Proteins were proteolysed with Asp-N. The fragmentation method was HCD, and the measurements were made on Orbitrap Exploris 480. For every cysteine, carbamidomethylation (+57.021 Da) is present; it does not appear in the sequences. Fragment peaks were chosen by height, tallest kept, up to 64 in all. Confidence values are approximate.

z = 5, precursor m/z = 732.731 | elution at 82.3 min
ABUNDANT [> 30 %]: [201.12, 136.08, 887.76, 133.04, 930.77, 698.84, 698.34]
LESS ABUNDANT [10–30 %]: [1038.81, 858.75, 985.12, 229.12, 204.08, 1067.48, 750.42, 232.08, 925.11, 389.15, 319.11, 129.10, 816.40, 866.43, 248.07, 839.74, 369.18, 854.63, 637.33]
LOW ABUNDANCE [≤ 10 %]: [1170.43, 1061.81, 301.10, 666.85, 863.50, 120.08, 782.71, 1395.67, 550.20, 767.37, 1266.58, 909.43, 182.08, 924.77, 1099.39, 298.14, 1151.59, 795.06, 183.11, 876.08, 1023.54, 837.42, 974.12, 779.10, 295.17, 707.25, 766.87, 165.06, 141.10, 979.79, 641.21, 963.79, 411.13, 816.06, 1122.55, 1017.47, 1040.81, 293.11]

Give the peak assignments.
637.33: y5; 750.42: y6 +L; 863.50: y7 +I; 1023.54: y8 +C; 1151.59: y9 +Q; 1395.67: y11 +PM(+15.99); 698.34: y11++; 766.87: y12++ +H; 1122.55: y18++; 816.06: y20+++ +TT; 839.74: y21+++ +A; 858.75: y22+++ +G; 887.76: y23+++ +S; 930.77: y24+++ +E; 985.12: y25+++ +Y; 1067.48: y27+++ +SC; 229.12: b2 +DL; 389.15: b3 +C; 707.25: b6 +ASC; 201.12: a2; 204.08: internal-CA-CO; 232.08: internal-CA; 248.07: internal-SC; 293.11: internal-YE; 301.10: internal-CAS-H2O; 319.11: internal-CAS; 411.13: internal-SCY; 120.08: F immonium; 133.04: C(cam) immonium; 136.08: Y immonium; 698.84: y11++ isotope; 767.37: y12++ isotope; 816.40: y20+++ isotope

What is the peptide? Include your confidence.
DLCASCYESGATTTRHTTDHPM(+15.99)QCILTRVDF
ID confidence: 90%
Other candidates: none

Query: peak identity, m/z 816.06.
For m/z 816.06, the assignment is y20+++: the last 20 residues (TTTRHTTDHPMQCILTRVDF), charge 3+.